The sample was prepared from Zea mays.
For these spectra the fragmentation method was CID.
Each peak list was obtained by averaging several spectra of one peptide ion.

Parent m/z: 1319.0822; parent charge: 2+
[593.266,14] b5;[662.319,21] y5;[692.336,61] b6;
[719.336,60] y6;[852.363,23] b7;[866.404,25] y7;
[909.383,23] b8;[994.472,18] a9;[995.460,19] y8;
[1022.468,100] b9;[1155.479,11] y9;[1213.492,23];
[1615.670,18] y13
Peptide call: VLYC(+57.02)GVC(+57.02)GLPAEYC(+57.02)EFGPDFQR - fairly confident
Chemical formula: C117H169N29O35S3
Calculated mass: 2636.1498 Da
Residues whose order the peaks leave open: V1-G5, P10-Y13, P18-R22